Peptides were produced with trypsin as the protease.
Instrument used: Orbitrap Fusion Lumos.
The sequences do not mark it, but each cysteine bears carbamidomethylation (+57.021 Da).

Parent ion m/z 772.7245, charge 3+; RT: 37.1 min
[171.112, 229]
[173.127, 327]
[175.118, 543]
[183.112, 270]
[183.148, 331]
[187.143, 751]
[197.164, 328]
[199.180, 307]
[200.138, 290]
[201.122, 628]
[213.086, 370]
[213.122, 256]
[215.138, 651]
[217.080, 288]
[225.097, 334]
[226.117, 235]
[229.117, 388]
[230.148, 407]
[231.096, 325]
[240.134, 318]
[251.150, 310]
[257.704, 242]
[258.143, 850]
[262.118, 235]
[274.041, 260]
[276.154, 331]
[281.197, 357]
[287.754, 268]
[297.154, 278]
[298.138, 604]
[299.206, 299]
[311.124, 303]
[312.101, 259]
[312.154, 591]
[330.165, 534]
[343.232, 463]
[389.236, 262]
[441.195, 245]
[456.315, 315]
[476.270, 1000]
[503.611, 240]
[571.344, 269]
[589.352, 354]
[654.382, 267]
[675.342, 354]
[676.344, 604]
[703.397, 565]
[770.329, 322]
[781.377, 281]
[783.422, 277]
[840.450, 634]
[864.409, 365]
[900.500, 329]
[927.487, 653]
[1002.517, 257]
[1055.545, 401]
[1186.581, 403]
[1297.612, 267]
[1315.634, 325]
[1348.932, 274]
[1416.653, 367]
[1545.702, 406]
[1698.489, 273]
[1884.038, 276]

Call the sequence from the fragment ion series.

Precursor: m/z 772.7245; charge: 3+; neutral mass: 2315.152 Da.

The y ladder begins at 19.018 (water plus a proton) and is read from the C-terminus:
y2 276.154: +257.136 = possibly A + W, or E + K, or R + T
y3 389.236: +113.082 = L/I
y4 476.270: +87.034 = S
y5 589.352: +113.082 = L/I
y6 703.397: +114.045 = N
y7 840.450: +137.053 = H
y8 927.487: +87.037 = S
y9 1055.545: +128.058 = Q
y10 1186.581: +131.036 = M
y11 1315.634: +129.053 = E
Subtracting the last y ion from MH+: 1000.52 = an unassigned stretch

b ions in order from the N-terminus, measured from a proton (1.007):
b2 230.148: +229.141 = possibly K + T
b3 343.232: +113.084 = L/I
b4 456.315: +113.083 = L/I
b5 571.344: +115.029 = D
b ion 900.500: +329.156 = an unassigned stretch

From b 900.500, y 1315.634 and the neutral mass: 101.03 = T

What the steps support is <229.141>LLD<329.156>TEMQSHNLSL<257.136>; they leave the rest open. Read L as L or I.

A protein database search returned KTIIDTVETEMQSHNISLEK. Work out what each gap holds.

229.141: KT, 229.143 by calculation
329.156: TVE, 329.159 by calculation
257.136: EK, 257.138 by calculation
Total: 2315.168 Da calculated, 2315.152 Da from the precursor.

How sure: almost certain
Assigned peaks: {"213.12": "b2-NH3", "230.15": "b2", "258.14": "y2-H2O", "276.15": "y2", "312.15": "IDT-H2O internal", "330.17": "IDT internal", "343.23": "b3", "389.24": "y3", "456.32": "b4", "476.27": "y4", "571.34": "b5", "589.35": "y5", "654.38": "b6-H2O", "703.40": "y6", "840.45": "y7", "864.41": "b15++", "900.50": "b8", "927.49": "y8", "1055.55": "y9", "1186.58": "y10", "1297.61": "y11-H2O", "1315.63": "y11", "1416.65": "y12", "1545.70": "y13"}